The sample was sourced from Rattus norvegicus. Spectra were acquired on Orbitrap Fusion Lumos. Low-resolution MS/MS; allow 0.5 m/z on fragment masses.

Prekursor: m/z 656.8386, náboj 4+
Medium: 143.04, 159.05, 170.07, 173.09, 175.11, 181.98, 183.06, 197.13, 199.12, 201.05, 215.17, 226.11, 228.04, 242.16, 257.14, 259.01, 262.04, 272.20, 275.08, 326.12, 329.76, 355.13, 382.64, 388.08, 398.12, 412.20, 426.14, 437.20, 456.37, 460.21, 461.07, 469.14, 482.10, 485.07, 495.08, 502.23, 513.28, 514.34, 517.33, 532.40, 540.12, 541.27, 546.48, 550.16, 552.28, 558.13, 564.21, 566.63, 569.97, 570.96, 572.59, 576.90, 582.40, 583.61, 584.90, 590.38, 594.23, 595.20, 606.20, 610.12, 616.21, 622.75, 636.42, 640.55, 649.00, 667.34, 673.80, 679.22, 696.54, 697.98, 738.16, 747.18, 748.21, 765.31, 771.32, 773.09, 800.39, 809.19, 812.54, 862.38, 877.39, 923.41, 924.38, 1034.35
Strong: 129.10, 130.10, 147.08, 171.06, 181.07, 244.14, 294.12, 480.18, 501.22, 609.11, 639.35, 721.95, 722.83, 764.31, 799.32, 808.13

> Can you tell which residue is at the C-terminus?
Residue: lysine (K).

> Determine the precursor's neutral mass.
M = (m/z − 1.00728) × 4 = 2623.325 Da.

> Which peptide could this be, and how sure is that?
AAVGLTGNDIATPPNKELPPS[Phospho]PEKK - near certain, 99%

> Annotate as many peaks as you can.
129.10: y1-H2O, 143.04: b2, 147.08: y1, 242.16: b3, 257.14: y2-H2O or b6 2+, 275.08: y2, 412.20: b5, 501.22: y4, 513.28: b6, 552.28: b7-H2O, 667.34: y6-H3PO4, 764.31: y7-H3PO4, 765.31: y6, 771.32: a9 or y13 2+, 799.32: b9, 800.39: b9 M+1, 808.13: y15-H3PO4 2+, 862.38: y7

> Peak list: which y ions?
y1, y2, y4, y6 and y7.

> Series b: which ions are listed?
b2, b3, b5, b6 and b9.

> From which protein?
Microtubule-associated protein 4 (Map4, Q5M7W5), residues 648 to 672.